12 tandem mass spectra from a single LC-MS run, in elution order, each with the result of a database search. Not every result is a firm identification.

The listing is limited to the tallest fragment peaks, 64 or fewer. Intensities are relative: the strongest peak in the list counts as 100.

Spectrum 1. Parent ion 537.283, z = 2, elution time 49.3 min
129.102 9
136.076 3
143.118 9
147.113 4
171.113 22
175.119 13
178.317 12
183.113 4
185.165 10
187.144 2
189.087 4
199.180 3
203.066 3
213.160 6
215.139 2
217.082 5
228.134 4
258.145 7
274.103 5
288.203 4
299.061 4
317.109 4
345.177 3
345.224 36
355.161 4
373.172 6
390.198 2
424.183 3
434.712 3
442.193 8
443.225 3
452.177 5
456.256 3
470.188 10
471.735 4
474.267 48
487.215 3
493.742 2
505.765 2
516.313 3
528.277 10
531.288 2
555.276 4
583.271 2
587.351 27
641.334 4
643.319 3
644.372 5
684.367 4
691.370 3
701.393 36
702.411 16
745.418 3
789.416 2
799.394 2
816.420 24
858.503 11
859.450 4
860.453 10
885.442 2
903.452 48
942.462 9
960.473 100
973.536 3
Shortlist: {"LGSDNLEGLR": "99%"}
Mods: none | Formula: C44H76N14O17 | Calculated monoisotopic mass: 1072.5513 Da | Bonds covered: 9 of 9 | Residues the ladder does not order: none
Assignments:
129.102 9 none
136.076 3 none
143.118 9 a2
147.113 4 none
171.113 22 b2
175.119 13 y1
178.317 12 none
183.113 4 none
185.165 10 none
187.144 2 none
189.087 4 none
199.180 3 none
203.066 3 internal SD
213.160 6 none
215.139 2 none
217.082 5 none
228.134 4 internal NL
258.145 7 b3
274.103 5 none
288.203 4 y2
299.061 4 none
317.109 4 internal SDN
345.177 3 a4
345.224 36 y3
355.161 4 b4-H2O
373.172 6 b4
390.198 2 none
424.183 3 none
434.712 3 none
442.193 8 none
443.225 3 y8-H2O++
452.177 5 none
456.256 3 y4-H2O
470.188 10 b5-NH3
471.735 4 y9-H2O++
474.267 48 y4
487.215 3 b5
493.742 2 none
505.765 2 none
516.313 3 none
528.277 10 p-H2O++
531.288 2 none
555.276 4 none
583.271 2 b6-NH3
587.351 27 y5
641.334 4 none
643.319 3 none
644.372 5 none
684.367 4 y6-NH3
691.370 3 none
701.393 36 y6
702.411 16 none
745.418 3 none
789.416 2 none
799.394 2 y7-NH3
816.420 24 y7
858.503 11 none
859.450 4 none
860.453 10 none
885.442 2 y8-H2O
903.452 48 y8
942.462 9 y9-H2O
960.473 100 y9
973.536 3 none

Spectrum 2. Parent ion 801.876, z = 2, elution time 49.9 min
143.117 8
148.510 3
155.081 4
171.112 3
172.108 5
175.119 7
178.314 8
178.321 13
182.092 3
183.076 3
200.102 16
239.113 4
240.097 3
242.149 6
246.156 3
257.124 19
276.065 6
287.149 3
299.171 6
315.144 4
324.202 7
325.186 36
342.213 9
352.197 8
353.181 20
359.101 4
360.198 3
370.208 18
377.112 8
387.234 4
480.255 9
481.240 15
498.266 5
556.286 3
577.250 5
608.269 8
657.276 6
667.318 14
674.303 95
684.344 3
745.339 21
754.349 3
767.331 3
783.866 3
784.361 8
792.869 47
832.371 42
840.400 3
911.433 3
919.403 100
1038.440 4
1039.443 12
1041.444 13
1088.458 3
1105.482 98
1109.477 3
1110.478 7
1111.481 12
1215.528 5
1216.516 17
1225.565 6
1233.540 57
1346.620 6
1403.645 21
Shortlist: {"QAGIQWSSAPGC[Carbamidomethyl]NAR": "99%"}
Mods: carbamidomethylation on C12 | Formula: C66H103N23O22S | Calculated monoisotopic mass: 1601.7369 Da | Bonds covered: 12 of 14 | Residues the ladder does not order: Q1-A2, G11-C12
Assignments:
143.117 8 internal GI-CO
148.510 3 none
155.081 4 internal PG
171.112 3 internal GI
172.108 5 a2
175.119 7 y1
178.314 8 none
178.321 13 none
182.092 3 b2-H2O
183.076 3 b2-NH3
200.102 16 b2
239.113 4 b3-H2O
240.097 3 b3-NH3
242.149 6 internal IQ
246.156 3 y2
257.124 19 b3
276.065 6 none
287.149 3 internal QW-CO
299.171 6 internal GIQ
315.144 4 internal QW
324.202 7 none
325.186 36 none
342.213 9 a4
352.197 8 b4-H2O
353.181 20 b4-NH3
359.101 4 none
360.198 3 y3
370.208 18 b4
377.112 8 none
387.234 4 none
480.255 9 b5-H2O
481.240 15 b5-NH3
498.266 5 b5
556.286 3 none
577.250 5 y5
608.269 8 y11-H2O++
657.276 6 y6-NH3
667.318 14 b6-NH3
674.303 95 y6
684.344 3 b6
745.339 21 y7
754.349 3 b7-NH3
767.331 3 none
783.866 3 none
784.361 8 none
792.869 47 p-H2O++
832.371 42 y8
840.400 3 b8-H2O
911.433 3 b9-H2O
919.403 100 y9
1038.440 4 none
1039.443 12 none
1041.444 13 none
1088.458 3 y10-NH3
1105.482 98 y10
1109.477 3 none
1110.478 7 none
1111.481 12 none
1215.528 5 y11-H2O
1216.516 17 y11-NH3
1225.565 6 none
1233.540 57 y11
1346.620 6 y12
1403.645 21 y13

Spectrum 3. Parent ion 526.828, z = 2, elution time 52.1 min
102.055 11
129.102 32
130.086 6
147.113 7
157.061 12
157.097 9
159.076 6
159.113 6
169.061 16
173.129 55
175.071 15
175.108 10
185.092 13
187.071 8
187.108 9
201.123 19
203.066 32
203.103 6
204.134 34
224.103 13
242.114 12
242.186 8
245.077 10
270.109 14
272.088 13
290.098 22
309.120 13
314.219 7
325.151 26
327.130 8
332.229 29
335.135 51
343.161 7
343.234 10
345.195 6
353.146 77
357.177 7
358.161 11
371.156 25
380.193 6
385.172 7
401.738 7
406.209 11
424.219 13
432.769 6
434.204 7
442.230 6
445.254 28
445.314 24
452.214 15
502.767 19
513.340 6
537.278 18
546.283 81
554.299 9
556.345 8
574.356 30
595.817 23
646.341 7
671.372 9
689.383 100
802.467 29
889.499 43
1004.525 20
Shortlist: {"VAQQLGLPVK": "90%"}
Mods: none | Formula: C48H85N13O13 | Calculated monoisotopic mass: 1051.6390 Da | Bonds covered: 3 of 9 | Residues the ladder does not order: V1-L5, G6-L7, P8-V9
Assignments:
102.055 11 none
129.102 32 y1-H2O
130.086 6 y1-NH3
147.113 7 y1
157.061 12 none
157.097 9 none
159.076 6 none
159.113 6 none
169.061 16 none
173.129 55 none
175.071 15 none
175.108 10 none
185.092 13 none
187.071 8 none
187.108 9 none
201.123 19 none
203.066 32 none
203.103 6 none
204.134 34 none
224.103 13 none
242.114 12 none
242.186 8 none
245.077 10 none
270.109 14 none
272.088 13 none
290.098 22 none
309.120 13 none
314.219 7 none
325.151 26 none
327.130 8 none
332.229 29 none
335.135 51 none
343.161 7 none
343.234 10 y3
345.195 6 none
353.146 77 none
357.177 7 none
358.161 11 none
371.156 25 none
380.193 6 none
385.172 7 none
401.738 7 none
406.209 11 none
424.219 13 none
432.769 6 none
434.204 7 none
442.230 6 none
445.254 28 none
445.314 24 none
452.214 15 none
502.767 19 none
513.340 6 y5
537.278 18 none
546.283 81 none
554.299 9 none
556.345 8 none
574.356 30 none
595.817 23 none
646.341 7 none
671.372 9 none
689.383 100 none
802.467 29 none
889.499 43 b9-NH3
1004.525 20 none
Another precursor seems to contribute: EGTTVSDSLDELKGK, charge 3, m/z 526.93; its peaks: b2 187.071, y2 204.134, y3 332.229, y4 445.314, y5 574.356, y6 689.383, y7 802.467, y9 1004.525

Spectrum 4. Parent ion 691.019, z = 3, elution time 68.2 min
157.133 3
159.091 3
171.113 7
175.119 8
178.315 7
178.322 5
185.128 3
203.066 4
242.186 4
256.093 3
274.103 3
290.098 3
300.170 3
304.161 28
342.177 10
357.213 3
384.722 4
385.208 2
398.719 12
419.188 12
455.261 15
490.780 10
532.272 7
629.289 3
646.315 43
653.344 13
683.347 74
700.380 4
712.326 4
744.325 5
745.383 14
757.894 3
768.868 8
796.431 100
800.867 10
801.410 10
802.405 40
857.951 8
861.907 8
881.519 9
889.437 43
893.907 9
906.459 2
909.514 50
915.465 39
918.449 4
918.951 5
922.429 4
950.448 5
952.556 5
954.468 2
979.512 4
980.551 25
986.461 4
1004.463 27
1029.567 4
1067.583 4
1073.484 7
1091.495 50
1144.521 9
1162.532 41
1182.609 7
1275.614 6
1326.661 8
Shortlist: {"RPVTNDLLASDSGVNIDER": "99%"}
Mods: none | Formula: C85H143N27O33 | Calculated monoisotopic mass: 2070.0342 Da | Bonds covered: 13 of 18 | Residues the ladder does not order: R1-D6
Assignments:
157.133 3 internal LA-CO
159.091 3 none
171.113 7 none
175.119 8 y1
178.315 7 none
178.322 5 none
185.128 3 internal LA
203.066 4 internal SD
242.186 4 none
256.093 3 internal ASD-H2O
274.103 3 internal ASD
290.098 3 internal SDS
300.170 3 none
304.161 28 y2
342.177 10 b6++
357.213 3 none
384.722 4 none
385.208 2 none
398.719 12 b7++
419.188 12 y3
455.261 15 b8++
490.780 10 b9++
532.272 7 y4
629.289 3 y5-NH3
646.315 43 y5
653.344 13 none
683.347 74 b6
700.380 4 none
712.326 4 none
744.325 5 none
745.383 14 y6
757.894 3 none
768.868 8 none
796.431 100 b7
800.867 10 none
801.410 10 none
802.405 40 y7
857.951 8 none
861.907 8 none
881.519 9 a8
889.437 43 y8
893.907 9 none
906.459 2 none
909.514 50 b8
915.465 39 none
918.449 4 none
918.951 5 none
922.429 4 none
950.448 5 none
952.556 5 a9
954.468 2 none
979.512 4 none
980.551 25 b9
986.461 4 y9-H2O
1004.463 27 y9
1029.567 4 none
1067.583 4 b10
1073.484 7 y10-H2O
1091.495 50 y10
1144.521 9 y11-H2O
1162.532 41 y11
1182.609 7 b11
1275.614 6 y12
1326.661 8 b13

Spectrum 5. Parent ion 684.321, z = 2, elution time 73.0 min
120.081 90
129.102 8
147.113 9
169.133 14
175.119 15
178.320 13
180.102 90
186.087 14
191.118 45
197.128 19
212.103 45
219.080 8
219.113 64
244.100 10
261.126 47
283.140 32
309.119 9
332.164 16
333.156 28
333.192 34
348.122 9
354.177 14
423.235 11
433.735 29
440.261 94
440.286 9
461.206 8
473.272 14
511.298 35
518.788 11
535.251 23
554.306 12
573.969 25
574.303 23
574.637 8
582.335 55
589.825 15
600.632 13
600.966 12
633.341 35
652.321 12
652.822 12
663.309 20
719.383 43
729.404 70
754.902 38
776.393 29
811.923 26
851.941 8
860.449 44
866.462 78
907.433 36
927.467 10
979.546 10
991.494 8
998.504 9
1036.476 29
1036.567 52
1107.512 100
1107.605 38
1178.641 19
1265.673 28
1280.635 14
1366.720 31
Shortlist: {"LM[Oxidation]AEMLQSDWK": "99%"}
Mods: oxidation on M2 | Formula: C59H94N14O19S2 | Calculated monoisotopic mass: 1366.6261 Da | Bonds covered: 8 of 10 | Residues the ladder does not order: L1-M2, S8-D9
Assignments:
120.081 90 none
129.102 8 y1-H2O
147.113 9 y1
169.133 14 none
175.119 15 none
178.320 13 none
180.102 90 none
186.087 14 none
191.118 45 none
197.128 19 b2-CH4SO
212.103 45 none
219.080 8 none
219.113 64 none
244.100 10 none
261.126 47 b2
283.140 32 none
309.119 9 none
332.164 16 b3
333.156 28 none
333.192 34 y2
348.122 9 none
354.177 14 none
423.235 11 none
433.735 29 none
440.261 94 none
440.286 9 none
461.206 8 b4
473.272 14 none
511.298 35 none
518.788 11 none
535.251 23 y4
554.306 12 none
573.969 25 none
574.303 23 none
574.637 8 none
582.335 55 none
589.825 15 none
600.632 13 none
600.966 12 none
633.341 35 none
652.321 12 p-CH4SO++
652.822 12 p-CH4SO++ M+1
663.309 20 y5
719.383 43 none
729.404 70 none
754.902 38 none
776.393 29 y6
811.923 26 none
851.941 8 none
860.449 44 none
866.462 78 none
907.433 36 y7
927.467 10 none
979.546 10 none
991.494 8 none
998.504 9 none
1036.476 29 y8
1036.567 52 none
1107.512 100 y9
1107.605 38 none
1178.641 19 none
1265.673 28 none
1280.635 14 none
1366.720 31 none

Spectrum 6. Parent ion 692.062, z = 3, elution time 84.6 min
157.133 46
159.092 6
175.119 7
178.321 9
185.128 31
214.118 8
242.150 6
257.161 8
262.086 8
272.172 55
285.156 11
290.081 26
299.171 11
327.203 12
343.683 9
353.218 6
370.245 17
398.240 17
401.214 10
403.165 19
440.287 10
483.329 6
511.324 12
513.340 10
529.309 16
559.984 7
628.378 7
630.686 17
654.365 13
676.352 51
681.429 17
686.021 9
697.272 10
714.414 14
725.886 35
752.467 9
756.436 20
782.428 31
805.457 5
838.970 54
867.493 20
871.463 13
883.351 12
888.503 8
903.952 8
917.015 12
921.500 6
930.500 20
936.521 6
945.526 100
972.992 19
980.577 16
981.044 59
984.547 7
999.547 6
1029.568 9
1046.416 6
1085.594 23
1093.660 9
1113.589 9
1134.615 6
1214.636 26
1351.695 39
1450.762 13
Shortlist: {"LAGGVLLVHETLDQVKEPR": "99%"}
Mods: none | Formula: C92H156N26O28 | Calculated monoisotopic mass: 2073.1582 Da | Bonds covered: 18 of 18 | Residues the ladder does not order: none
Assignments:
157.133 46 a2
159.092 6 none
175.119 7 y1
178.321 9 none
185.128 31 b2
214.118 8 internal GGV
242.150 6 b3
257.161 8 none
262.086 8 none
272.172 55 y2
285.156 11 internal AGGV
290.081 26 none
299.171 11 b4
327.203 12 internal GGVL
343.683 9 none
353.218 6 none
370.245 17 a5
398.240 17 b5
401.214 10 y3
403.165 19 none
440.287 10 none
483.329 6 a6
511.324 12 b6
513.340 10 none
529.309 16 y4
559.984 7 none
628.378 7 y5
630.686 17 y17+++
654.365 13 y18+++
676.352 51 y11++
681.429 17 none
686.021 9 none
697.272 10 none
714.414 14 none
725.886 35 y12++
752.467 9 none
756.436 20 y6
782.428 31 y13++
805.457 5 none
838.970 54 y14++
867.493 20 none
871.463 13 y7
883.351 12 none
888.503 8 y15++
903.952 8 none
917.015 12 y16++
921.500 6 none
930.500 20 none
936.521 6 y17-H2O++
945.526 100 y17++
972.992 19 none
980.577 16 none
981.044 59 y18++
984.547 7 y8
999.547 6 none
1029.568 9 none
1046.416 6 none
1085.594 23 y9
1093.660 9 none
1113.589 9 none
1134.615 6 none
1214.636 26 y10
1351.695 39 y11
1450.762 13 y12
Another precursor seems to contribute: C[Carbamidomethyl]EILDAPAPVLGK, charge 2, m/z 691.87; its peaks: b2 290.081, b3 403.165, y5 513.340, y7 681.429, y8 752.467, y9 867.493, y10 980.577, y11 1093.660

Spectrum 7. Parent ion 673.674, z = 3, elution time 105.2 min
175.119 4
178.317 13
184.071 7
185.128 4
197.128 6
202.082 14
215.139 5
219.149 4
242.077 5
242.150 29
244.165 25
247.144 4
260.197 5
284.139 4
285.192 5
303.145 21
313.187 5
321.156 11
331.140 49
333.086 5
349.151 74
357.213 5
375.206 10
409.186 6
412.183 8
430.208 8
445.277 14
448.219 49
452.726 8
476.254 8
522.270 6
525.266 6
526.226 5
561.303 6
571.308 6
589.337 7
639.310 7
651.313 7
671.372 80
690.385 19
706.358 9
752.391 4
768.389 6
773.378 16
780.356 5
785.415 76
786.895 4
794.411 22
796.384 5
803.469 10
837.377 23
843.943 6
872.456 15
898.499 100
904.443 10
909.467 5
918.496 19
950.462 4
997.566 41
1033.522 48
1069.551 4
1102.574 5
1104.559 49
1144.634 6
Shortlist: {"LEQSLIQEGALGEELSM[Oxidation]R": "65%", "IEQSLIQEGALGEELSM[Oxidation]R": "25%"}
Assignments (best match):
175.119 4 y1
178.317 13 none
184.071 7 none
185.128 4 none
197.128 6 none
202.082 14 none
215.139 5 a2
219.149 4 none
242.077 5 none
242.150 29 none
244.165 25 none
247.144 4 none
260.197 5 none
284.139 4 none
285.192 5 none
303.145 21 none
313.187 5 none
321.156 11 none
331.140 49 none
333.086 5 none
349.151 74 none
357.213 5 none
375.206 10 none
409.186 6 y3
412.183 8 none
430.208 8 none
445.277 14 none
448.219 49 none
452.726 8 none
476.254 8 none
522.270 6 y4
525.266 6 none
526.226 5 none
561.303 6 none
571.308 6 b5
589.337 7 none
639.310 7 none
651.313 7 y5
671.372 80 none
690.385 19 none
706.358 9 none
752.391 4 none
768.389 6 none
773.378 16 y7-CH4SO
780.356 5 y6
785.415 76 none
786.895 4 none
794.411 22 none
796.384 5 none
803.469 10 none
837.377 23 y7
843.943 6 none
872.456 15 none
898.499 100 none
904.443 10 none
909.467 5 none
918.496 19 none
950.462 4 y8
997.566 41 none
1033.522 48 none
1069.551 4 b10
1102.574 5 none
1104.559 49 none
1144.634 6 none

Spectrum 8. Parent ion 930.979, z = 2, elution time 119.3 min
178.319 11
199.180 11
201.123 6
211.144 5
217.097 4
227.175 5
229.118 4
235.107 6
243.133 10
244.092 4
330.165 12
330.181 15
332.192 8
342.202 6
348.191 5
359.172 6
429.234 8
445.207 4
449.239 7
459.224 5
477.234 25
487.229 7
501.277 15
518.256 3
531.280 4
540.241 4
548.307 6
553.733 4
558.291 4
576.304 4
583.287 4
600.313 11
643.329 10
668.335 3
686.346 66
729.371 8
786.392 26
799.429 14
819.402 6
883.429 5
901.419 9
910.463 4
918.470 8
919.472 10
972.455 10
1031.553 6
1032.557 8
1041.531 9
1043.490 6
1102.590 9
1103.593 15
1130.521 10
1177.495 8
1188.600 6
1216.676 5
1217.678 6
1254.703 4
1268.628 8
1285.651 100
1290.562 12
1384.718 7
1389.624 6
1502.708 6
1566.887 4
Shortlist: {"FSLEVPFNQLPADQQK": "99%"}
Mods: none | Formula: C85H129N21O26 | Calculated monoisotopic mass: 1859.9418 Da | Bonds covered: 9 of 15 | Residues the ladder does not order: F1-S2, N8-Q9, P11-A12, D13-K16
Assignments:
178.319 11 none
199.180 11 none
201.123 6 internal SL
211.144 5 internal LP
217.097 4 b2-H2O
227.175 5 none
229.118 4 internal EV
235.107 6 b2
243.133 10 internal LE
244.092 4 internal DQ
330.165 12 internal SLE
330.181 15 b3-H2O
332.192 8 none
342.202 6 internal LEV
348.191 5 b3
359.172 6 internal PFN
429.234 8 internal SLEV
445.207 4 none
449.239 7 a4
459.224 5 b4-H2O
477.234 25 b4
487.229 7 internal PFNQ
501.277 15 none
518.256 3 y4
531.280 4 none
540.241 4 internal PADQQ
548.307 6 a5
553.733 4 none
558.291 4 b5-H2O
576.304 4 b5
583.287 4 none
600.313 11 internal PFNQL
643.329 10 y11++
668.335 3 y6-H2O
686.346 66 y6
729.371 8 none
786.392 26 none
799.429 14 y7
819.402 6 none
883.429 5 none
901.419 9 none
910.463 4 y8-NH3
918.470 8 none
919.472 10 none
972.455 10 none
1031.553 6 none
1032.557 8 none
1041.531 9 y9
1043.490 6 none
1102.590 9 none
1103.593 15 none
1130.521 10 none
1177.495 8 none
1188.600 6 y10
1216.676 5 none
1217.678 6 none
1254.703 4 none
1268.628 8 y11-NH3
1285.651 100 y11
1290.562 12 none
1384.718 7 y12
1389.624 6 none
1502.708 6 none
1566.887 4 none
Another precursor seems to contribute: LISNGIKNETDTSAQIAIVNEMINAK, charge 3, m/z 929.83; its peaks: b2 227.175, y3 332.192, y7 819.402, y8 918.470, y9 1031.553, y10 1102.590

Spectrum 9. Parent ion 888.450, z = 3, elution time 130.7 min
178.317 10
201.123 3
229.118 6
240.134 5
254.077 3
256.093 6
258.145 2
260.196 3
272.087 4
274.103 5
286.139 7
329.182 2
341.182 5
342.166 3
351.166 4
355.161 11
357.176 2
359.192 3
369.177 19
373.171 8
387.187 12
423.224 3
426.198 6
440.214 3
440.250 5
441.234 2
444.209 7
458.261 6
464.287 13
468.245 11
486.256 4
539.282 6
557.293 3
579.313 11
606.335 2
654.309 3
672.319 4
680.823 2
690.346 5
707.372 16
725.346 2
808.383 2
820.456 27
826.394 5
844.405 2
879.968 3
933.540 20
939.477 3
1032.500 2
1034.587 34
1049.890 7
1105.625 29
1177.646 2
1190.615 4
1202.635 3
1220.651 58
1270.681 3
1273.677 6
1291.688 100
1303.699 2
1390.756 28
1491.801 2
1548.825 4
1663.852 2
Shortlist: {"DAPHGFAVTHAQQLNEDLLGFLNR": "60%", "VADASIM[Oxidation]PKIISGNTC[Carbamidomethyl]SPTLMIAEK": "5%"}
Assignments (best match):
178.317 10 none
201.123 3 none
229.118 6 none
240.134 5 none
254.077 3 none
256.093 6 none
258.145 2 none
260.196 3 none
272.087 4 none
274.103 5 none
286.139 7 none
329.182 2 none
341.182 5 none
342.166 3 none
351.166 4 none
355.161 11 none
357.176 2 none
359.192 3 none
369.177 19 none
373.171 8 none
387.187 12 none
423.224 3 none
426.198 6 none
440.214 3 none
440.250 5 none
441.234 2 none
444.209 7 none
458.261 6 none
464.287 13 none
468.245 11 none
486.256 4 none
539.282 6 none
557.293 3 none
579.313 11 none
606.335 2 y5
654.309 3 none
672.319 4 b13-NH3++
680.823 2 b13++
690.346 5 none
707.372 16 y12-H2O++
725.346 2 none
808.383 2 none
820.456 27 none
826.394 5 none
844.405 2 none
879.968 3 none
933.540 20 none
939.477 3 none
1032.500 2 none
1034.587 34 none
1049.890 7 none
1105.625 29 none
1177.646 2 none
1190.615 4 y10
1202.635 3 none
1220.651 58 none
1270.681 3 none
1273.677 6 none
1291.688 100 none
1303.699 2 y11
1390.756 28 none
1491.801 2 none
1548.825 4 none
1663.852 2 none

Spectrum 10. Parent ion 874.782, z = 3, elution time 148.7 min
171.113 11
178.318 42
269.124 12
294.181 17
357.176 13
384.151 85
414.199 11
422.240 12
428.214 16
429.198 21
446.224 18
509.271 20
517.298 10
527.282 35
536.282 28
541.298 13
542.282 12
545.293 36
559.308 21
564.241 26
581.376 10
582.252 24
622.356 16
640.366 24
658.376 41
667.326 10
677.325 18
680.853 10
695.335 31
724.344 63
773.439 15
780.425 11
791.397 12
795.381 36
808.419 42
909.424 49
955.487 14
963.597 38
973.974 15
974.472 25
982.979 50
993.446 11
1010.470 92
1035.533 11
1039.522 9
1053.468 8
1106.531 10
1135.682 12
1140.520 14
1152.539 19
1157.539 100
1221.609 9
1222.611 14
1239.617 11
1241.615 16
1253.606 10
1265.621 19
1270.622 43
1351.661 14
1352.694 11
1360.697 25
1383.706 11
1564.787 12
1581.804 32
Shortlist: {"VASSSLIPGNDPTLLFTNAGMNQFK": "99%"}
Mods: none | Formula: C116H184N30O37S | Calculated monoisotopic mass: 2621.3159 Da | Bonds covered: 15 of 24 | Residues the ladder does not order: V1-A2, S3-L6, P8-D11, P12-T13, F24-K25
Assignments:
171.113 11 b2
178.318 42 none
269.124 12 internal PGN
294.181 17 y2
357.176 13 none
384.151 85 internal PGND
414.199 11 b5-H2O
422.240 12 y3
428.214 16 none
429.198 21 none
446.224 18 none
509.271 20 none
517.298 10 a6
527.282 35 b6-H2O
536.282 28 y4
541.298 13 none
542.282 12 none
545.293 36 b6
559.308 21 none
564.241 26 none
581.376 10 none
582.252 24 internal PGNDPT
622.356 16 none
640.366 24 b7-H2O
658.376 41 b7
667.326 10 y5
677.325 18 none
680.853 10 none
695.335 31 none
724.344 63 y6
773.439 15 none
780.425 11 none
791.397 12 none
795.381 36 y7
808.419 42 none
909.424 49 y8
955.487 14 none
963.597 38 none
973.974 15 y18-H2O++
974.472 25 y18-NH3++
982.979 50 y18++
993.446 11 y9-NH3
1010.470 92 y9
1035.533 11 none
1039.522 9 y19++
1053.468 8 none
1106.531 10 none
1135.682 12 none
1140.520 14 y10-NH3
1152.539 19 none
1157.539 100 y10
1221.609 9 b13-H2O
1222.611 14 none
1239.617 11 b13
1241.615 16 none
1253.606 10 y11-NH3
1265.621 19 none
1270.622 43 y11
1351.661 14 none
1352.694 11 b14
1360.697 25 none
1383.706 11 y12
1564.787 12 y14-NH3
1581.804 32 y14

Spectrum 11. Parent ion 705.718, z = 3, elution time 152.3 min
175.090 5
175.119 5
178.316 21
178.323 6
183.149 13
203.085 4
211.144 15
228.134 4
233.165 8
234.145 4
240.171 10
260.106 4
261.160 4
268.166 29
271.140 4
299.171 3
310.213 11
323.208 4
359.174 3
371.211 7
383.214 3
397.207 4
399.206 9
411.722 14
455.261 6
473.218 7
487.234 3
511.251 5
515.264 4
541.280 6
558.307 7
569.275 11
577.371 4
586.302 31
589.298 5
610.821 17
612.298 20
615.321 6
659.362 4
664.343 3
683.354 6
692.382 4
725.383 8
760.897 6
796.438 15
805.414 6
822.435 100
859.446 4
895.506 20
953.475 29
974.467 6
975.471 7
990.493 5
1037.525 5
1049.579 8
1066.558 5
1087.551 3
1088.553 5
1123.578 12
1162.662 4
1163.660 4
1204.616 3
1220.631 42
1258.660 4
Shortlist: {"AMGVNIPIVPGIMPITNYSK": "99%"}
Mods: none | Formula: C96H159N23O26S2 | Calculated monoisotopic mass: 2114.1268 Da | Bonds covered: 17 of 19 | Residues the ladder does not order: A1-M2, S19-K20
Assignments:
175.090 5 a2
175.119 5 none
178.316 21 none
178.323 6 none
183.149 13 internal IP-CO
203.085 4 b2
211.144 15 internal IP
228.134 4 internal NI
233.165 8 none
234.145 4 y2
240.171 10 none
260.106 4 b3
261.160 4 none
268.166 29 internal PGI
271.140 4 internal GVN
299.171 3 none
310.213 11 internal PIV
323.208 4 none
359.174 3 b4
371.211 7 none
383.214 3 none
397.207 4 y3
399.206 9 internal PGIM
411.722 14 y7++
455.261 6 none
473.218 7 b5
487.234 3 none
511.251 5 y4
515.264 4 none
541.280 6 none
558.307 7 a6
569.275 11 b6-NH3
577.371 4 internal PIVPGI
586.302 31 b6
589.298 5 internal PITNY
610.821 17 y11++
612.298 20 y5
615.321 6 none
659.362 4 none
664.343 3 none
683.354 6 b7
692.382 4 none
725.383 8 y6
760.897 6 none
796.438 15 b8
805.414 6 y7-NH3
822.435 100 y7
859.446 4 none
895.506 20 b9
953.475 29 y8
974.467 6 none
975.471 7 none
990.493 5 none
1037.525 5 none
1049.579 8 b11
1066.558 5 y9
1087.551 3 none
1088.553 5 none
1123.578 12 y10
1162.662 4 b12
1163.660 4 b12 M+1
1204.616 3 none
1220.631 42 y11
1258.660 4 none

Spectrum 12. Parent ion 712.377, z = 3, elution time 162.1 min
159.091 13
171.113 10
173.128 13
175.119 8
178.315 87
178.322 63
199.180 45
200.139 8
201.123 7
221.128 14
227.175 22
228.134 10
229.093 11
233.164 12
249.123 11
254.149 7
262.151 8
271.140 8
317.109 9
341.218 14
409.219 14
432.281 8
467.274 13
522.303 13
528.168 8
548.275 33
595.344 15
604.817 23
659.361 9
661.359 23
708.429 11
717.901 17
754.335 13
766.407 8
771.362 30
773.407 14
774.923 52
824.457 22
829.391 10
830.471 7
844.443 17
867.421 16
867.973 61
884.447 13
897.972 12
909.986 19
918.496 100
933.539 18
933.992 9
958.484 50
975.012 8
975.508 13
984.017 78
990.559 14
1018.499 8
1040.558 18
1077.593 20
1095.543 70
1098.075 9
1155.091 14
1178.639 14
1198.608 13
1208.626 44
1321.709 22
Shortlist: {"AVTFIDYFTSGPQLYTLAK": "90%"}
Mods: none | Formula: C102H151N21O29 | Calculated monoisotopic mass: 2134.0987 Da | Bonds covered: 8 of 18 | Residues the ladder does not order: A1-V2, T3-F8, P12-Q13, T16-K19
Assignments:
159.091 13 none
171.113 10 b2
173.128 13 none
175.119 8 none
178.315 87 none
178.322 63 none
199.180 45 none
200.139 8 y2-H2O
201.123 7 y2-NH3
221.128 14 none
227.175 22 none
228.134 10 none
229.093 11 none
233.164 12 none
249.123 11 none
254.149 7 b3-H2O
262.151 8 none
271.140 8 none
317.109 9 none
341.218 14 none
409.219 14 none
432.281 8 y4
467.274 13 y8++
522.303 13 none
528.168 8 none
548.275 33 none
595.344 15 y5
604.817 23 none
659.361 9 none
661.359 23 none
708.429 11 y6
717.901 17 none
754.335 13 none
766.407 8 none
771.362 30 none
773.407 14 none
774.923 52 none
824.457 22 none
829.391 10 none
830.471 7 none
844.443 17 none
867.421 16 none
867.973 61 none
884.447 13 none
897.972 12 none
909.986 19 none
918.496 100 none
933.539 18 y8
933.992 9 none
958.484 50 none
975.012 8 none
975.508 13 none
984.017 78 none
990.559 14 y9
1018.499 8 none
1040.558 18 none
1077.593 20 y10
1095.543 70 none
1098.075 9 none
1155.091 14 none
1178.639 14 y11
1198.608 13 none
1208.626 44 none
1321.709 22 none

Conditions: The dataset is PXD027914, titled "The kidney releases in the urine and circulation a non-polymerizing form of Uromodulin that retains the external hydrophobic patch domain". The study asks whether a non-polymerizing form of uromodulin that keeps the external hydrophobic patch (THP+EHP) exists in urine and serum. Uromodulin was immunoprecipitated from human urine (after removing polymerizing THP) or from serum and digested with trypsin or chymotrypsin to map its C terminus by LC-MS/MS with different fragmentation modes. The sample: organism: Homo sapiens; method: Orbitrap Fusion Lumos, trypsin digest, EThcD. Proteolysis was carried out with trypsin. Fragmented using HCD.